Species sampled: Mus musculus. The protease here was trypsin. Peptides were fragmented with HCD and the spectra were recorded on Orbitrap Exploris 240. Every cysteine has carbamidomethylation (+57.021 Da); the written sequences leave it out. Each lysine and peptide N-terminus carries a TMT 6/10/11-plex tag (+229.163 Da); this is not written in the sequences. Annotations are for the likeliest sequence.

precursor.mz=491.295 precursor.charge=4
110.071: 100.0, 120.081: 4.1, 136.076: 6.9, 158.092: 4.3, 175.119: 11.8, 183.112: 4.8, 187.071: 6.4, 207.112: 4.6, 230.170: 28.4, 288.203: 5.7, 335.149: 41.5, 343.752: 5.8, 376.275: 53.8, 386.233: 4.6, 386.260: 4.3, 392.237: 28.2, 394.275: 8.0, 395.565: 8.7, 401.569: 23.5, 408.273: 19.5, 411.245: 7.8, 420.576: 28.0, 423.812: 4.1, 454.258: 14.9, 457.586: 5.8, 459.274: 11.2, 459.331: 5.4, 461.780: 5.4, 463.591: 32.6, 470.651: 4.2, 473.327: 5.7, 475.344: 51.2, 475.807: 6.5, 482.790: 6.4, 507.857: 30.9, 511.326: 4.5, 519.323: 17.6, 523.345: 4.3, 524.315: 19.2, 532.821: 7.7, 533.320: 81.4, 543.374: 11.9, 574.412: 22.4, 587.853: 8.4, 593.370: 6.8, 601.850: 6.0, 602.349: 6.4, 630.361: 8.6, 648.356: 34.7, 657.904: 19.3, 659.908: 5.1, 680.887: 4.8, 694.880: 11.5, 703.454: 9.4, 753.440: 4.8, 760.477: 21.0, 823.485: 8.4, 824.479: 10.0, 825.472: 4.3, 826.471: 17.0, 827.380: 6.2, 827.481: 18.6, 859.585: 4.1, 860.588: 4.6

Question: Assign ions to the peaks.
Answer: y1 376.275 | y2 475.344 | y3 574.412 | y4 703.454 | y5 760.477 | b2++ 343.752 | b3++ 408.273 | b5++ 533.320 | b6++ 601.850 | b6+++ 401.569 | b7++ 630.361 | b7+++ 420.576 | b8++ 694.880 | b8+++ 463.591 | b5-H2O++ 524.315 | int(GE) 187.071 | H immonium 110.071 | Y immonium 136.076 | tag ion 230.170 | b6++ iso1 602.349

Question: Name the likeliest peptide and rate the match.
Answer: KVEYSHGEVVK (0.99)

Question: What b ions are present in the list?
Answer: b2, b3, b5, b6, b7 and b8.

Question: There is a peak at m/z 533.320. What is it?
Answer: Ion b5++ is the peak at m/z 533.320: the first 5 residues (KVEYS), charge 2+.

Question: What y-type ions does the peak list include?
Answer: y1, y2, y3, y4 and y5.